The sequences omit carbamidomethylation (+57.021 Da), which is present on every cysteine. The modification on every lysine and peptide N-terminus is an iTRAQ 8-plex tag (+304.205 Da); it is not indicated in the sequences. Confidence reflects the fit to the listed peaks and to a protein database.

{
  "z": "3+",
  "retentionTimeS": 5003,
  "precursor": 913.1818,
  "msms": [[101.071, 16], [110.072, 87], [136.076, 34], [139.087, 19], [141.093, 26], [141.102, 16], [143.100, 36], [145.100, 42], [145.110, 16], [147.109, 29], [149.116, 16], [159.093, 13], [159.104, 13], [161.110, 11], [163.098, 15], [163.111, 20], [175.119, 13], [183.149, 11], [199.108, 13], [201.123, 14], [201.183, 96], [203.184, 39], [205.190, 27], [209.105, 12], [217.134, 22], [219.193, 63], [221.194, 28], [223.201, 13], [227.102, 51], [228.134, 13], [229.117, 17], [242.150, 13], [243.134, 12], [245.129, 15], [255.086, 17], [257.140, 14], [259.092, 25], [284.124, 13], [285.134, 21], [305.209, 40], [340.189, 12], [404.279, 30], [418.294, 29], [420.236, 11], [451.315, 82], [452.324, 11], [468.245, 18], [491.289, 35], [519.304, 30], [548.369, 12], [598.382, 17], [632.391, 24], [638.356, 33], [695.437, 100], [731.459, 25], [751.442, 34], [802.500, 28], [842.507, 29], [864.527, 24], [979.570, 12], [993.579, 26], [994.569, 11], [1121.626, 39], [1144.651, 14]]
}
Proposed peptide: WFLLEQPEIQVAHFPFK
Conf.: very strong, 99%
PTMs: only the fixed ones | Formula: C120[13C]14H197N29[15N]2O30 | Monoisotopic mass: 2736.5253 Da | Error: -0.6 ppm | Bonds covered: 11 of 16 | From protein: Alpha-2-antiplasmin (SERPINF2, P08697) | Taxon: Homo sapiens | Measured neutral mass: 2736.524 Da
Fragment ions: 695.437 [y(3)], 110.072 [immonium H], 451.315 [y(1)], 305.209 [cleaved tag], 1121.626 [b(6)], 491.289 [b(1)], 751.442 [b(3)], 638.356 [b(2)], 842.507 [y(4)], 993.579 [b(5)], 864.527 [b(4)], 468.245 [int. LEQP], 598.382 [y(2)], 101.071 [immonium Q], 159.093 [immonium W], 979.570 [y(5)]

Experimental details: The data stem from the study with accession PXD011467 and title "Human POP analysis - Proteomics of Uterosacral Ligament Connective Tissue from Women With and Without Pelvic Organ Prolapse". The sample was taken from Homo sapiens. Experimental condition: material: uterosacral ligament connective tissue. The proteins underwent trypsin digestion. Recorded on Q Exactive.